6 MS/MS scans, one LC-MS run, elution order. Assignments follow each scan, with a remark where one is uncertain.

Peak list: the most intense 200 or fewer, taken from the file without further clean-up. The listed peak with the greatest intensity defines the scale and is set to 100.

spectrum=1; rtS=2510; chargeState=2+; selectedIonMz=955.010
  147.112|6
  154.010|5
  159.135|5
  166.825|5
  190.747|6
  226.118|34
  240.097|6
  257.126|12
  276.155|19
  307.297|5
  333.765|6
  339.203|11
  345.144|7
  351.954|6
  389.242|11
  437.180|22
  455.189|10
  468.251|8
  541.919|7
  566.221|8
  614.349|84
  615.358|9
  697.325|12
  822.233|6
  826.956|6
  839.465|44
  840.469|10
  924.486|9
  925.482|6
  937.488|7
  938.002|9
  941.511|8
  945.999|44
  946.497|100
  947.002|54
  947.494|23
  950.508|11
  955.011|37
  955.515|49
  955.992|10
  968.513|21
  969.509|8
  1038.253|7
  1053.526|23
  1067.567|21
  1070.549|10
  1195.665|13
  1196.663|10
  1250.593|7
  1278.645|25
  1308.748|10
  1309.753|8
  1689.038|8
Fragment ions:
- 147.112: y1 +K
- 276.155: y2 +E
- 389.242: y3 +I
- 614.349: y5 +PQ
- 839.465: y7 +PQ
- 968.513: y8 +E
- 1067.567: y9 +V
- 1195.665: y10 +K
- 1308.748: y11 +L
- 826.956: y14(2+) +NTE
- 257.126: b2 +QQ
- 941.511: b8
- 1070.549: b9 +E
- 950.508: y8-18
- 240.097: b2-17
- 455.189: b4-17
- 697.325: b6-17
- 924.486: b8-17
- 1053.526: b9-17
- 1278.645: b11-17
- 945.999: precursor-18(2+)
- 946.497: precursor-17(2+)
- 955.011: precursor(2+)
- 226.118: int. PQ
- 339.203: int. PQI
- 615.358: y5 iso1
- 840.469: y7 iso1
- 925.482: b8-17 iso1
- 947.002: precursor-17(2+) iso1
- 955.515: precursor(2+) iso1
- 969.509: y8 iso1
- 1196.663: y10 iso1
- 1309.753: y11 iso1
Possible peptides: {"QQNTELKVEPQPQIEK": 0.99}

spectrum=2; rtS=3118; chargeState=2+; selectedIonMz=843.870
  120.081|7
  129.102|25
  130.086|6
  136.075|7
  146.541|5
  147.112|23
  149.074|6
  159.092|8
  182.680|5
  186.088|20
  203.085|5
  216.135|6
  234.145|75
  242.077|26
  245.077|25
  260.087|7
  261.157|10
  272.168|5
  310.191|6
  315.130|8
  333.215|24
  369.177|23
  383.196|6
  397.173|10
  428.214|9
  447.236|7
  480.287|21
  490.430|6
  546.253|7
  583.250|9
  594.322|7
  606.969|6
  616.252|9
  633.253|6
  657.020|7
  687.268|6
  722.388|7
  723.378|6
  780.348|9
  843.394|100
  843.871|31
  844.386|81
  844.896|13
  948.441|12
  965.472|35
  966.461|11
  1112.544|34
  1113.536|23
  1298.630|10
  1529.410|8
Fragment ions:
- 147.112: y1 +K
- 234.145: y2 +S
- 333.215: y3 +V
- 480.287: y4 +F
- 594.322: y5 +N
- 722.388: y6 +Q
- 965.472: y8 +NE
- 1112.544: y9 +F
- 260.087: b3 +GSD
- 129.102: y1-18
- 130.086: y1-17
- 216.135: y2-18
- 948.441: y8-17
- 242.077: b3-18
- 186.088: int. GQ
- 245.077: int. DE
- 315.130: int. EGQ
- 120.081: immonium F
Possible peptides: {"GSDEGQFNEQNFVSK at M+1": 0.80, "GSDEGQ[Deamidated]FNEQNFVSK": 0.10}

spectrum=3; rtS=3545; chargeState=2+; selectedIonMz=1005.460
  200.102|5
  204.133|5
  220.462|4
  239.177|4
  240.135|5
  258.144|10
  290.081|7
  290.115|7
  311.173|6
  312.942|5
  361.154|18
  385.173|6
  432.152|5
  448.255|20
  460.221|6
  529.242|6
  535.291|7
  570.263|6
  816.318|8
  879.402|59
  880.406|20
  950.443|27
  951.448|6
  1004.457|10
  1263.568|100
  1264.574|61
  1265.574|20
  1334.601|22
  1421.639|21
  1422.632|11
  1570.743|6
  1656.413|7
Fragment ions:
- 204.133: y2 +GK
- 448.255: y4 +PF
- 535.291: y5 +S
- 879.402: y8 +PSC[Carbamidomethyl]
- 950.443: y9 +A
- 1263.568: y12 +PSE
- 1334.601: y13 +A
- 1421.639: y14 +S
- 258.144: b3 +VAS
- 460.221: b5 +MA
- 240.135: b3-18
- 570.263: b6-18
- 200.102: int. AQ
- 290.115: int. ASM
- 361.154: int. ASMA
- 385.173: int. APSE
- 432.152: int. PSC[Carbamidomethyl]S
- 880.406: y8 iso1
- 951.448: y9 iso1
- 1264.574: y12 iso1
- 1265.574: y12 iso2
- 1422.632: y14 iso1
Possible peptides: {"VASMAQSAPSEAPSC[Carbamidomethyl]SPFGK at M+1": 0.90}

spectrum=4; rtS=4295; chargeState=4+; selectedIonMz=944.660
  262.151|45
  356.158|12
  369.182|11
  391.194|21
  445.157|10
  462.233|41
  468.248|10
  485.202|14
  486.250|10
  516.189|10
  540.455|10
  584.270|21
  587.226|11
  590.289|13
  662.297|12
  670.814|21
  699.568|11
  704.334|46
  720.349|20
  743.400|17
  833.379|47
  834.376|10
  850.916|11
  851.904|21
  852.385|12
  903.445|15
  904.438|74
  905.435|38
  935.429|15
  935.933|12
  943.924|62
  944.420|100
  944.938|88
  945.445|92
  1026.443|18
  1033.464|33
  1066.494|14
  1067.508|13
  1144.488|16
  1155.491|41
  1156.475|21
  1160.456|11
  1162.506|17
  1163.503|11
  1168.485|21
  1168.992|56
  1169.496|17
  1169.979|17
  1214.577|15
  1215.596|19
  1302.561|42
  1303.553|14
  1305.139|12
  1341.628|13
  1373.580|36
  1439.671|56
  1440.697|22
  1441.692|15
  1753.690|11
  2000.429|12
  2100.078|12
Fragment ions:
- 262.151: y2 +SR
- 391.194: y3 +E
- 462.233: y4 +A
- 590.289: y5 +Q
- 704.334: y6 +N
- 833.379: y7 +E
- 1033.464: y9 +EA
- 1162.506: y10 +E
- 1753.690: y15
- 1168.992: y21(2+)
- 670.814: b14(2+)
- 1439.671: b15 +V
- 720.349: b15(2+)
- 1144.488: y10-18
- 1160.456: y21-17(2+)
- 1302.561: y24-18(2+)
- 662.297: b14-17(2+)
- 356.158: int. PSGN
- 485.202: int. PSGNE
- 584.270: int. PSGNEV
- 834.376: y7 iso1
- 1163.503: y10 iso1
- 1169.496: y21(2+) iso1
Possible peptides: {"AKQEPEVNGGSGDAVPSGNEVSEN[Deamidated]MEEEAENQAESR": 0.50, "AKQEPEVNGGSGDAVPSGNEVSENMEEEAENQAESR at M+1": 0.30, "AKQEPEVNGGSGDAVPSGN[Deamidated]EVSENMEEEAENQAESR": 0.10}

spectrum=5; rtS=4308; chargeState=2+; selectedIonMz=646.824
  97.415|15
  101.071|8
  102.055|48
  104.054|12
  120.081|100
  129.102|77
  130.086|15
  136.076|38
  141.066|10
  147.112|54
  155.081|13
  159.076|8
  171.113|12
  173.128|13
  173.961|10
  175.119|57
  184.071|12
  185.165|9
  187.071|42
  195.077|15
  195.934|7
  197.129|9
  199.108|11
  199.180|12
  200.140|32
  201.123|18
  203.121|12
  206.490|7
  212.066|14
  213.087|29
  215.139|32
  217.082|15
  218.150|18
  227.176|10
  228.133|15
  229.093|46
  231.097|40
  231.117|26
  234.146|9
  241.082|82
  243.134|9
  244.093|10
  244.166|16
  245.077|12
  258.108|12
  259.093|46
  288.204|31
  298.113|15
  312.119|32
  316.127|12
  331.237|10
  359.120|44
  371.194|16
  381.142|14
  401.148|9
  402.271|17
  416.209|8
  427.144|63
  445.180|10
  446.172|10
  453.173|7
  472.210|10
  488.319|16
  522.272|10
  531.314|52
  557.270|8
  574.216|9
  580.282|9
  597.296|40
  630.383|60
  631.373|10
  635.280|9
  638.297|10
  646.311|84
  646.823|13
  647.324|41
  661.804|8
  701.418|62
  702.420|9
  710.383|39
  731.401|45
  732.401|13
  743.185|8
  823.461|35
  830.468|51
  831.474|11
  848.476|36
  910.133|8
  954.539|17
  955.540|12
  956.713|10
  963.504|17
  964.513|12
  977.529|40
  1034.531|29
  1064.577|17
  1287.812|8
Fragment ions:
- 147.112: y1 +K
- 218.150: y2 +A
- 331.237: y3 +L
- 402.271: y4 +A
- 531.314: y5 +E
- 630.383: y6 +V
- 701.418: y7 +A
- 848.476: y8 +F
- 963.504: y9 +D
- 259.093: b2 +EQ[Deamidated]
- 129.102: y1-18
- 130.086: y1-17
- 200.140: y2-18
- 201.123: y2-17
- 830.468: y8-18
- 241.082: b2-18
- 312.119: b3-18
- 427.144: b4-18
- 574.216: b5-18
- 102.055: a1
- 231.097: a2
- 638.297: precursor-17(2+)
- 646.823: precursor(2+)
- 159.076: int. AD-28
- 171.113: int. AV
- 187.071: int. AD
- 371.194: int. AVEA
- 120.081: immonium F
- 702.420: y7 iso1
- 831.474: y8-18 iso1
- 964.513: y9 iso1
Possible peptides: {"EQ[Deamidated]ADFAVEALAK": 0.99}

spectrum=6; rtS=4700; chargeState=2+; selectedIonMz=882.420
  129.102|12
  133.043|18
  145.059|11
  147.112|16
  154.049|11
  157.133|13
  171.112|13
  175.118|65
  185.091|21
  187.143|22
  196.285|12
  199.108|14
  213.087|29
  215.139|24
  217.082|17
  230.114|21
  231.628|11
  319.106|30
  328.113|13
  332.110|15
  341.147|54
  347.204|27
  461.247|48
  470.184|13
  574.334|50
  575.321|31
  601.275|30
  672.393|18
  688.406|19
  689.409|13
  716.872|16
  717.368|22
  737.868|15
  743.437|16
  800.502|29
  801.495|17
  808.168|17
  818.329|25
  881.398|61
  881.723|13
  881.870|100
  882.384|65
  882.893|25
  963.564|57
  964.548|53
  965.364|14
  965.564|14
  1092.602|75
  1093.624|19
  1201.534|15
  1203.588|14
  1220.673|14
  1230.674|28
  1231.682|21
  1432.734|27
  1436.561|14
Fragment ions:
- 175.118: y1 +R
- 347.204: y3 +TA
- 461.247: y4 +N
- 574.334: y5 +L
- 800.502: y7 +LI
- 963.564: y8 +Y
- 1092.602: y9 +Q[Deamidated]
- 1220.673: y10 +Q
- 1432.734: y12 +PD
- 716.872: y12(2+)
- 217.082: b2 +SE
- 332.110: b3 +D
- 328.113: int. DPD
- 341.147: int. PDQ
- 717.368: y12(2+) iso1
Possible peptides: {"SEDPDQQ[Deamidated]YLILNTAR": 0.90, "SEDPDQQYLILN[Deamidated]TAR": 0.10}

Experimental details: The sample material stems from Homo sapiens. Sample conditions: material: erythroid cells differentiated from umbilical cord blood; fraction: SCX fraction 2; method: label-free, Q Exactive. The protease used was trypsin. Fragmentation mode: HCD.